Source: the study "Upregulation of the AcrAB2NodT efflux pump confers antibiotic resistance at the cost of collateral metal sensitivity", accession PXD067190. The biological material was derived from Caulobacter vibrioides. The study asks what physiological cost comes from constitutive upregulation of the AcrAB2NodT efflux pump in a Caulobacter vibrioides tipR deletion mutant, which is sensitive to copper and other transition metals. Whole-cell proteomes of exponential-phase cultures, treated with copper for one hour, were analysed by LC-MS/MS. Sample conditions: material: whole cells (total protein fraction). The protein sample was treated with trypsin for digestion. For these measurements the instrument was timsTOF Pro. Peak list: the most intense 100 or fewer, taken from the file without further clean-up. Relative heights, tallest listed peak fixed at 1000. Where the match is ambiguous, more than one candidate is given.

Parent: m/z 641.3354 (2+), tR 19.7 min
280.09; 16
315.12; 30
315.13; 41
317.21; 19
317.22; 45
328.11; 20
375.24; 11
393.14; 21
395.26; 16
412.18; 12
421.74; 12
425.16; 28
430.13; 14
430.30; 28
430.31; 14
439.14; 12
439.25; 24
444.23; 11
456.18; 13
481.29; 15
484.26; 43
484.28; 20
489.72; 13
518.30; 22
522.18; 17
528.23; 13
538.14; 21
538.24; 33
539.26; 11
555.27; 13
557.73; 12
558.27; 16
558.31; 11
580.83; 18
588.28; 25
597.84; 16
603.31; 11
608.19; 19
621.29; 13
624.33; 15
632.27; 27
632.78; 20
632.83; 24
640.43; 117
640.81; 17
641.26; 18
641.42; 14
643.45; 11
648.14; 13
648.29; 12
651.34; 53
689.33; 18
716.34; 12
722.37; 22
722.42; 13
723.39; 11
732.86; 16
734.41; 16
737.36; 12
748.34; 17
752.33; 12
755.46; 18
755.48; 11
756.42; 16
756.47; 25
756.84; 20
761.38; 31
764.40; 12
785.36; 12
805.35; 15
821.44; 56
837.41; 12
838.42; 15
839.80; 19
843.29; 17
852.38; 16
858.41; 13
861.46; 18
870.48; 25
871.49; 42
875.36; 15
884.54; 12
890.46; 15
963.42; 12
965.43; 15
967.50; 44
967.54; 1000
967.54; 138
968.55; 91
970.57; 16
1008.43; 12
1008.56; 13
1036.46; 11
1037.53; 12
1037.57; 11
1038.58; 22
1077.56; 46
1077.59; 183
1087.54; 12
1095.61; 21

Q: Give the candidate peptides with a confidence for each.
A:
1. DAQPDDPILAVK - near certain

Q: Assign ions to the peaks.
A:
317.22: y3
430.30: y4
755.46: y7
870.48: y8
967.54: y9
484.28: y9^2
1095.61: y10
315.13: b3
412.18: b4
852.38: b8
1077.59: y10-H2O
632.83: precursor-NH3^2
968.55: y9 M+1

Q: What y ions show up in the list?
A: y3, y4, y7, y8, y9 and y10.

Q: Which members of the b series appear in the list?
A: b3, b4 and b8.